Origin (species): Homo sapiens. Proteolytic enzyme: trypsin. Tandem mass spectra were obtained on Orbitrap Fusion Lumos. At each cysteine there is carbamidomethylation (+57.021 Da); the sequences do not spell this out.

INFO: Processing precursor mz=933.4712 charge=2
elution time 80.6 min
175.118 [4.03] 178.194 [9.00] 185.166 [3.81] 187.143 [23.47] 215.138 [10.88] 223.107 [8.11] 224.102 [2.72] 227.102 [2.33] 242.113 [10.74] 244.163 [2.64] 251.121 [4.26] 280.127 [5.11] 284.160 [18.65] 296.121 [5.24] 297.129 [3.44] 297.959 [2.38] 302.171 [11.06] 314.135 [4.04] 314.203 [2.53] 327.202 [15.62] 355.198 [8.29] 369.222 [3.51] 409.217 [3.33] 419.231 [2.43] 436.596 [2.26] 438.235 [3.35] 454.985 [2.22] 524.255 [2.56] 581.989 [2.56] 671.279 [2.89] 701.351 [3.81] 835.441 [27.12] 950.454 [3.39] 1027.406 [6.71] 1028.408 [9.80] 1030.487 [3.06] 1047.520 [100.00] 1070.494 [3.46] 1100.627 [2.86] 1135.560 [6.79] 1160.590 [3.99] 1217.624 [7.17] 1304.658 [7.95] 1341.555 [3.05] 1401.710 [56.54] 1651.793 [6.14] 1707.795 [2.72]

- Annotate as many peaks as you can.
  m/z 175.118: y1 +R
m/z 409.217: y3 +AY
m/z 835.441: y7
m/z 950.454: y8 +D
m/z 1047.520: y9 +P
m/z 524.255: y9^2
m/z 1160.590: y10 +I
m/z 1217.624: y11 +G
m/z 1304.658: y12 +S
m/z 1401.710: y13 +P
m/z 701.351: y13^2
m/z 1651.793: y15 +SY
m/z 215.138: b2 +TI
m/z 302.171: b3 +S
m/z 1030.487: y9-17
m/z 284.160: b3-18
m/z 1070.494: b11-18
m/z 187.143: a2
m/z 224.102: internal PSG-18
m/z 242.113: internal PSG
m/z 355.198: internal PSGI

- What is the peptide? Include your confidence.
  1. TISYPSGIPDGQLQAYR | high

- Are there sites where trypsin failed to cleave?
  No missed sites.

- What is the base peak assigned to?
  Assignment for m/z 1047.520: y9, i.e. the last 9 residues (PDGQLQAYR), charge 1+.

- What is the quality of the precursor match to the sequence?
  The computed m/z is 933.4732; the error is therefore -2.2 ppm.